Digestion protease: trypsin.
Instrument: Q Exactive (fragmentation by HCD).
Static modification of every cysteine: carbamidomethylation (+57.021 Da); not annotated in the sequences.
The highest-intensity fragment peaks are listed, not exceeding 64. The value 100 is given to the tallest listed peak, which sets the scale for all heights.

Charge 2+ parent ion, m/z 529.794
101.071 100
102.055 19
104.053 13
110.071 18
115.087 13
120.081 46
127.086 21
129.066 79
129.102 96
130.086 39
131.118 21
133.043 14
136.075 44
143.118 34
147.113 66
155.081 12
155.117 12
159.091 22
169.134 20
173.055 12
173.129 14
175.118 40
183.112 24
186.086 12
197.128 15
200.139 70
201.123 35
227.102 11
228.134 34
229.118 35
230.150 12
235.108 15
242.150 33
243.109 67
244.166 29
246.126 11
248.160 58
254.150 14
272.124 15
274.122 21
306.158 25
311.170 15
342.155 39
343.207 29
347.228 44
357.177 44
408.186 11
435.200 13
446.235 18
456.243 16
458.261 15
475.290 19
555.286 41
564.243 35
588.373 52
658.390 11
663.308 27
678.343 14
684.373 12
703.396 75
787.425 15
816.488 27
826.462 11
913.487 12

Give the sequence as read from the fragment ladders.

Precursor m/z 529.794, charge 2+, neutral mass 1057.573 Da.

y-ion series, C-terminus onward, starting at 19.018 (water plus a proton):
y1 147.113: +128.095 = K
y2 248.160: +101.047 = T
y3 347.228: +99.068 = V
y4 475.290: +128.062 = Q
y5 588.373: +113.083 = L/I
y6 703.396: +115.023 = D
y7 816.488: +113.092 = L/I
From the final y ion to the whole peptide (MH+): 242.09 = tentatively N + Q, order unknown

Reading from the N-terminal end, the b series starts at a proton (1.007):
b? 129.066: +128.059 = tentatively Q, or A + G, order unknown
b? 243.109: +114.043 = N

Result: (128.059 Da)NLDLQVTK, incomplete where a mass is shown. Leu and Ile weigh the same, so both are written L.

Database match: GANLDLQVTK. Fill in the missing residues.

Gap 128.059 -> GA (128.059)
The peptide's calculated mass is 1057.577 Da.

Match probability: 0.99
Assigned peaks: a2 = 101.071, b2 = 129.066, y1-H2O = 129.102, y1-NH3 = 130.086, y1 = 147.113, y2-H2O = 230.150, b3 = 243.109, y2 = 248.160, y3 = 347.228, int. DLQ = 357.177, int. NLDL = 456.243, y4-NH3 = 458.261, y4 = 475.290, y5 = 588.373, y6 = 703.396, y7 = 816.488, y8-NH3 = 913.487